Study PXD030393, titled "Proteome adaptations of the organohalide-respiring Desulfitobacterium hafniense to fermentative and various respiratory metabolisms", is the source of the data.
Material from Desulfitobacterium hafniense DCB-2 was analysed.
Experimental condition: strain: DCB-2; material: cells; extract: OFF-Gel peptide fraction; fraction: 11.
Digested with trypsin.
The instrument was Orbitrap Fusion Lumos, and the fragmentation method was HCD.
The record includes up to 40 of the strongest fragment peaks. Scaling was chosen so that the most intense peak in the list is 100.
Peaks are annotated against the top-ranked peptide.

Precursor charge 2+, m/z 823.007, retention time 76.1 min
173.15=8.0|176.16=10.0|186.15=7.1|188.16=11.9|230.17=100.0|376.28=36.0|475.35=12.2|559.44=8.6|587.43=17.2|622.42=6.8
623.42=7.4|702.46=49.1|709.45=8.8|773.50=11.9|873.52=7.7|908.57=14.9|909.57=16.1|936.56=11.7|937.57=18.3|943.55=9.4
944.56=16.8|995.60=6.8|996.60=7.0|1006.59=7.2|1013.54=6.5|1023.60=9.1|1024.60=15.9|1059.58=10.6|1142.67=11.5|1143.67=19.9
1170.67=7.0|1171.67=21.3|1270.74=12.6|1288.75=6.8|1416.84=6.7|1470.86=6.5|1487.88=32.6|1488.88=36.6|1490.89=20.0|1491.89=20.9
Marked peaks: 376.28 y1; 475.35 y2; 622.42 y3; 709.45 y4; 943.55 y6; 587.43 b1; 702.46 b2; 773.50 b3; 936.56 b4; 1023.60 b5; 1170.67 b6; 559.44 a1; 908.57 a4; 995.60 a5; 1142.67 a6; 230.17 cleaved tag; 909.57 a4 iso1; 996.60 a5 iso1
Rank 1: [TMT6plex]-K[TMT6plex]DAYSFVK[TMT6plex]
Conf.: secure, 99%
Other contenders: none
PTMs: a TMT 6/10/11-plex tag on the N-terminus, a TMT 6/10/11-plex tag on K1 and a TMT 6/10/11-plex tag on K8
Monoisotopic mass: 1643.9855 Da
Matched intensity: 53%
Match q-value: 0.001
Protein: Hydrogen:quinone oxidoreductase (Dhaf_2742, B8FWF6)
Organism: Desulfitobacterium hafniense
Measured neutral mass: 1643.999 Da
Order taken from the database: none